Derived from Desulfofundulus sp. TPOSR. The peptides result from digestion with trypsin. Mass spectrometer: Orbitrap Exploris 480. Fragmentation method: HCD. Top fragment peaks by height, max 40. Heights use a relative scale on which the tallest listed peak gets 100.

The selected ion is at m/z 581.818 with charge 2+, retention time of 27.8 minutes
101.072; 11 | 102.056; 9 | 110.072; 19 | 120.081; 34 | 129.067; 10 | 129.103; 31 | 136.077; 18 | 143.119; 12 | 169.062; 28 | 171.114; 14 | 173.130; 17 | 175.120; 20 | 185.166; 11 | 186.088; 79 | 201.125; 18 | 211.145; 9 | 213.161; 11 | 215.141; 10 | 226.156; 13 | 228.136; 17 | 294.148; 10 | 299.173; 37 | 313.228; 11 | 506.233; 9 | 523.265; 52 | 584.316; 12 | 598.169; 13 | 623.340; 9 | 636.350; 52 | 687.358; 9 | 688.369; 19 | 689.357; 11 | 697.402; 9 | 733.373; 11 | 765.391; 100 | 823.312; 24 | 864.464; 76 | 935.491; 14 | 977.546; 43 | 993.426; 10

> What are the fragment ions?
765.391 = y7+, 186.088 = b2+, 864.464 = y8+, 636.350 = y6+, 523.265 = y5+, 977.546 = y9+, 299.173 = b3+, 120.081 = imm(F), 169.062 = b2-NH3+, 175.120 = y1+, 228.136 = internal-IGG, 171.114 = internal-IG, 143.119 = internal-IG-CO, 185.166 = internal-LV-CO, 101.072 = imm(Q), 213.161 = internal-LV, 102.056 = imm(E), 623.340 = b6-NH3+

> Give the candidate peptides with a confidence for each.
GQLVEIGGSFR
Match confidence: confident